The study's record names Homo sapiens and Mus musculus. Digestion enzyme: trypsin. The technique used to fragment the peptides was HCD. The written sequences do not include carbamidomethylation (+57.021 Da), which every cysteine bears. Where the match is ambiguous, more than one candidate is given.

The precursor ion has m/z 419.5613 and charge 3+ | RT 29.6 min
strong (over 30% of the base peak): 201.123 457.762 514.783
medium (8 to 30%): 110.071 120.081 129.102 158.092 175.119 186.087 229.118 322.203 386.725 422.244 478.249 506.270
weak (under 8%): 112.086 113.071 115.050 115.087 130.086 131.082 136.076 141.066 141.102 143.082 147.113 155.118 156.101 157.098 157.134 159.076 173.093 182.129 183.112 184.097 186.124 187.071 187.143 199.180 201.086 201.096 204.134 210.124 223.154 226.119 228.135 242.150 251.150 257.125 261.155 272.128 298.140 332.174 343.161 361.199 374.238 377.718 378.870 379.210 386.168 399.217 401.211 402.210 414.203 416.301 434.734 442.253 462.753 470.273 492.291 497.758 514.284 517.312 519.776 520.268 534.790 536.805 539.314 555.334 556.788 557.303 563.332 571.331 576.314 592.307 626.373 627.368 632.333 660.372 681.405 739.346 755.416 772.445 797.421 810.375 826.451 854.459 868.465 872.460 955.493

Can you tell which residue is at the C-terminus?
It is arginine (R).

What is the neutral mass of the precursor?
1255.662 Da, calculated as (m/z − 1.00728) × 3.

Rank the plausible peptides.
DLNAAEALQRR
Match probability: 99%
Runners-up: none found

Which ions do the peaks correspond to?
112.086: immonium R-NH3
115.087: internal AA-CO
143.082: internal AA
158.092: y1-NH3
173.093: internal AE-CO
175.119: y1
186.087: internal NA
201.086: internal AE
201.123: a2
228.135: internal LN
229.118: b2
242.150: internal LQ
257.125: internal NAA
322.203: y5++
343.161: b3
377.718: y6-H2O++
386.168: internal NAAE
386.725: y6++
414.203: b4
422.244: y7++
442.253: y3-NH3
457.762: y8++
506.270: y9-NH3++
514.783: y9++
555.334: y4-NH3
571.331: y10++
626.373: y5-NH3
755.416: y6-NH3
772.445: y6
826.451: y7-NH3

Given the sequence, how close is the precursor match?
The m/z calculates to 419.5617, so the error is -1.0 ppm.

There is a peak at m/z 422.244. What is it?
The ion y7++ gives the peak at m/z 422.244; it corresponds to the last 7 residues (AEALQRR), charge 2+.

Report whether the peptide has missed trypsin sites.
It contains 1, located after R10.